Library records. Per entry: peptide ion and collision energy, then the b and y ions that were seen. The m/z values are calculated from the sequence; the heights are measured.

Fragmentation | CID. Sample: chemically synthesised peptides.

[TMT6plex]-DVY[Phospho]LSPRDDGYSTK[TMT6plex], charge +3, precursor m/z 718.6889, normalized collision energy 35
345.197	6	b1
376.276	10	y1
444.266	3	b2
477.323	4	y2
564.355	9	y3
570.786	9	b7^2+
585.801	7	y8^2+
628.300	30	b8^2+
634.328	28	y9^2+
677.844	9	y10^2+
685.813	100	b9^2+
727.419	3	y4
734.386	3	y11^2+
784.440	56	y5
795.856	5	b11^2+
800.379	5	b4
839.372	2	b12^2+
855.901	1	y12^2+
887.411	7	b5
889.895	3	b13^2+
899.467	17	y6
905.435	10	y13^2+
984.464	2	b6
1014.494	6	y7

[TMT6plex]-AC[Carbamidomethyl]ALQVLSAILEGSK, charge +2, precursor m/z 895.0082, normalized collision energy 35
291.166	8	y3
301.207	1	b1
420.209	9	y4
459.269	1	y9^2+
461.238	7	b2
508.803	3	y10^2+
532.275	17	b3
533.293	26	y5
629.374	5	y12^2+
645.359	18	b4
646.377	16	y6
664.893	3	y13^2+
717.414	8	y7
744.908	10	y14^2+
773.418	67	b5
804.446	17	y8
872.486	100	b6
917.530	14	y9
985.570	36	b7
1016.599	10	y10
1072.602	24	b8
1143.639	37	b9
1144.657	18	y11
1256.723	61	b10
1257.741	18	y12
1328.778	2	y13
1369.807	27	b11
1488.809	9	y14
1498.850	34	b12
1555.872	7	b13

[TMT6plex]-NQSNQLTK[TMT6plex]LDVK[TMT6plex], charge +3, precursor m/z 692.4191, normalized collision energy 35
344.213	4	b1
376.276	16	y1
472.272	5	b2
475.344	83	y2
530.860	14	y5^2+
559.304	9	b3
581.384	18	y6^2+
590.371	19	y3
637.926	10	y7^2+
673.347	12	b4
701.955	1	y8^2+
703.455	12	y4
743.443	30	b9^2+
758.977	13	y9^2+
800.957	89	b10^2+
801.405	100	b5
802.493	27	y10^2+
850.491	18	b11^2+
866.522	11	y11^2+
914.489	13	b6
1015.537	7	b7
1060.713	2	y5
1161.761	2	y6
1600.906	1	b10

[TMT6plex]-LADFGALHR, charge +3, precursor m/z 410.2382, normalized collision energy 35
156.593	3	y2^2+
175.119	9	y1
213.135	13	y3^2+
248.653	12	y4^2+
277.164	27	y5^2+
312.178	37	y2
343.254	2	b1
350.698	83	y6^2+
414.291	2	b2
425.262	48	y3
496.299	21	y4
527.798	18	b8^2+
529.318	100	b3
553.320	33	y5
676.387	13	b4
700.389	1	y6
733.408	27	b5
804.445	17	b6
917.529	5	b7